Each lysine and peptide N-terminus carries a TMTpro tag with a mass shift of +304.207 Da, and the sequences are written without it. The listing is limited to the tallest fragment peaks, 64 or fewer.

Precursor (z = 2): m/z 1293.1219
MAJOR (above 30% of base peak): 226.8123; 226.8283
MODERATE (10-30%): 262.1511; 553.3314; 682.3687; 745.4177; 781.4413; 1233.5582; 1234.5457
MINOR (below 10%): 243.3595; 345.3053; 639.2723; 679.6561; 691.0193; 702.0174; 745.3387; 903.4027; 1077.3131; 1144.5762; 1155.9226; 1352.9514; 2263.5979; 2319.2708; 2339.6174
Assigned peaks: y2 = 262.1511; b4 = 781.4413; b2 = 553.3314; b3 = 682.3687; y11 = 1233.5582; y5 = 639.2723
Shortlist:
- TFEVLATNGDTHLGGEDFDSR (confidence 90%)
Calculated mass: 2584.2366 Da
Precursor mass error: -2.8 ppm
Matched intensity: 21%
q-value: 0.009
Residues whose order the peaks leave open: T1-F2, L5-D10, T11-E16, D17-D19, S20-R21

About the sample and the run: The peptides result from digestion with trypsin. Which instrument? Orbitrap Fusion Lumos.